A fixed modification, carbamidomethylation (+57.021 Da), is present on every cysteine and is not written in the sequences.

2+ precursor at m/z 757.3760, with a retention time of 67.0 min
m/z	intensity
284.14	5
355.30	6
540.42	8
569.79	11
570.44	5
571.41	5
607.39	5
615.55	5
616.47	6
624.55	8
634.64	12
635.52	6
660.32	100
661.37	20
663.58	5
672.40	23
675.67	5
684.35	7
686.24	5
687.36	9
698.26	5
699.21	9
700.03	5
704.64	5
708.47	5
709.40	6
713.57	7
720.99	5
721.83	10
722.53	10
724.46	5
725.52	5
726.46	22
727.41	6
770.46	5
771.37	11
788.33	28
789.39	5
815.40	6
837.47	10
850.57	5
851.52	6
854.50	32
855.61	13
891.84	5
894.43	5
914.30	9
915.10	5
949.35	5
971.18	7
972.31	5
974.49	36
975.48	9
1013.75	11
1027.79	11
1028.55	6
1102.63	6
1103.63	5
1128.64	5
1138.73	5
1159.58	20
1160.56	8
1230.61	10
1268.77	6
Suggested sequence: AVIAGQWQPSDADR
Probability: 0.99
Precursor mass error: +3.5 ppm
Explained intensity: 62%
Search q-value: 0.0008
Residues the ladder does not order: P9-R14
Peak identities: 284.14 is b3; 355.30 is b4; 540.42 is b6; 660.32 is y6; 661.37 is y6 isotope; 672.40 is y12++; 708.47 is b7-H2O; 709.40 is b7-NH3; 721.83 is y13++; 726.46 is b7; 727.41 is b7 isotope; 770.46 is y7-H2O; 771.37 is y7-NH3; 788.33 is y7; 789.39 is y7 isotope; 837.47 is b8-NH3; 854.50 is b8; 855.61 is b8 isotope; 974.49 is y8; 975.48 is y8 isotope; 1102.63 is y9; 1103.63 is y9 isotope; 1159.58 is y10; 1160.56 is y10 isotope; 1230.61 is y11

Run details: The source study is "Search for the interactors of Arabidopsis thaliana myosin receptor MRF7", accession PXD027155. Species of origin: Arabidopsis thaliana. Peptides were generated by digestion with trypsin. Run on LTQ Orbitrap Velos, fragmented with CID. Fragment m/z values are accurate only to about 0.5.